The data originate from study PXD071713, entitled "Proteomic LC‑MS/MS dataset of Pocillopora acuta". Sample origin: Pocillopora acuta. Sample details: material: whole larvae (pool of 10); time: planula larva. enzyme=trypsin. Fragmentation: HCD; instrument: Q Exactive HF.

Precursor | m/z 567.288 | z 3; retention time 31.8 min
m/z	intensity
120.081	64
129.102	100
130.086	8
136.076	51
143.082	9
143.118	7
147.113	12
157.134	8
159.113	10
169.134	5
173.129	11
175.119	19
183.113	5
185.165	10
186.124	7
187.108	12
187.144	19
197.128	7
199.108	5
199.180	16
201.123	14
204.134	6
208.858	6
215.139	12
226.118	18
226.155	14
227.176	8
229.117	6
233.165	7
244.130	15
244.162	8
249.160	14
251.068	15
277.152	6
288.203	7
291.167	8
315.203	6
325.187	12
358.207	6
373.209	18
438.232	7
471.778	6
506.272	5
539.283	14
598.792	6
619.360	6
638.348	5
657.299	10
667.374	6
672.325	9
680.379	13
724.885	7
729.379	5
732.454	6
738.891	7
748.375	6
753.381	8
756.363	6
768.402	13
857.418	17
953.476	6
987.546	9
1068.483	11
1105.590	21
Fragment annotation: 147.113 -> y1+ +K, 204.134 -> y2+ +G, 291.167 -> y3+ +S, 438.232 -> y4+ +F, 539.283 -> y5+ +T, 638.348 -> y6+ +V, 753.381 -> y7+ +D, 1068.483 -> y10+ +DAE, 598.792 -> y11++ +K, 672.325 -> y12++ +F, 143.082 -> b2+ +AA, 244.130 -> b3+ +T, 129.102 -> y1-H2O+, 130.086 -> y1-NH3+, 186.124 -> y2-H2O+, 187.108 -> y2-NH3+, 226.118 -> b3-H2O+, 120.081 -> F immonium
Peptide call: AATIFKDAEDVTFSGK
Probability correct: 99%
Modified residues: none; Elemental formula: C76H118N18O26; Theoretical neutral mass: 1698.8465 Da; Share of listed intensity explained: 40%; Cleavages seen: 12 of 15; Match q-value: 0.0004; Measured neutral mass: 1698.842 Da; Order not shown by the fragments: D7-E9